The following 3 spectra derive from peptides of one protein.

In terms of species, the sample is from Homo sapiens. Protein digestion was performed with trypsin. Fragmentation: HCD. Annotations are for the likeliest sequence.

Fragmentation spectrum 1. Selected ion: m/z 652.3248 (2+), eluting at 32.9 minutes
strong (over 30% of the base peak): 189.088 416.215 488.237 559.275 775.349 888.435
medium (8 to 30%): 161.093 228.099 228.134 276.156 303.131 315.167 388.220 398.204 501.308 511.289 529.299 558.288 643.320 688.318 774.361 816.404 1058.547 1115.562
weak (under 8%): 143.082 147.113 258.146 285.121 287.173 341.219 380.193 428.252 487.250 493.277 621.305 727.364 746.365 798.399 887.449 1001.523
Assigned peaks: y1 (147.113) | y2 (276.156) | y4 (488.237) | y5 (559.275) | y6 (688.318) | y7 (775.349) | y8 (888.435) | y9 (1001.523) | y10 (1058.547) | y11 (1115.562) | y11^2 (558.288) | b2 (189.088) | b4 (303.131) | b5 (416.215) | b6 (529.299) | y2-18 (258.146) | b3-18 (228.099) | b4-18 (285.121) | b5-18 (398.204) | b6-18 (511.289) | b8-18 (727.364) | b9-18 (798.399) | a2 (161.093) | a5 (388.220) | a6 (501.308) | p-18^2 (643.320) | internal GGL (228.134) | internal SGGL (315.167) | internal GGLL (341.219)
Likeliest peptide: TSGGLLSEAPN[+0.9840]EK
Estimated confidence: 99%

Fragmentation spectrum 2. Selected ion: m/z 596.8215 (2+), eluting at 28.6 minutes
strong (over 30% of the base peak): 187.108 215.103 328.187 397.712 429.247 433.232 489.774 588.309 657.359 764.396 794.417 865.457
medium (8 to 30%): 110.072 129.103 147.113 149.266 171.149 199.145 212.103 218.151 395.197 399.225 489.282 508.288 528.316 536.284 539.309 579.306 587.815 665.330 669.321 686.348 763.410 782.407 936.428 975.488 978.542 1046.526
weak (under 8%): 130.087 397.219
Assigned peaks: y1 (147.113) | y2 (218.151) | y4 (429.247) | y5 (528.316) | y6 (657.359) | y7 (794.417) | y7^2 (397.712) | y8 (865.457) | y8^2 (433.232) | y9 (978.542) | y9^2 (489.774) | y10^2 (539.309) | b2 (215.103) | b3 (328.187) | b4 (399.225) | b5 (536.284) | b6 (665.330) | b7 (764.396) | b9 (975.488) | b10 (1046.526) | y1-18 (129.103) | y1-17 (130.087) | a2 (187.108) | a5 (508.288) | p-18^2 (587.815) | p-17^2 (588.309) | internal PN (212.103) | immonium H (110.072)
Likeliest peptide: DVLAHQ[+0.9840]VPNAK
Estimated confidence: 99%

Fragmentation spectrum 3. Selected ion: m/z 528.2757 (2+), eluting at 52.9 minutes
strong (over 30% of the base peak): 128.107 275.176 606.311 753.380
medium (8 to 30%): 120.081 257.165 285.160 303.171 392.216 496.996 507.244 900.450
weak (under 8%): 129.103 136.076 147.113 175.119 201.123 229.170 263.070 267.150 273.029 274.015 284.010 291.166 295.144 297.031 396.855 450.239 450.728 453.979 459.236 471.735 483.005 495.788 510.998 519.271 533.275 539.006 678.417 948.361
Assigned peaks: y1 (147.113) | y3 (291.166) | y4 (392.216) | y5 (507.244) | y6 (606.311) | y7 (753.380) | y8 (900.450) | y8^2 (450.728) | b2 (303.171) | b3 (450.239) | y1-18 (129.103) | y6-17^2 (295.144) | b2-18 (285.160) | a1 (128.107) | a2 (275.176) | p-18^2 (519.271) | immonium F (120.081)
Likeliest peptide: [+42.0106]-LFFVDTGSK
Estimated confidence: 99%

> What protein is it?
Ribosome biogenesis protein NOP53 (NOP53, Q9NZM5).

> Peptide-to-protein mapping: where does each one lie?
TSGGLLSEAPNEK (73-85), LFFVDTGSK (86-94), DVLAHQVPNAK (133-143).

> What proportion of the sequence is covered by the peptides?
They cover 33 of 478 residues (7%).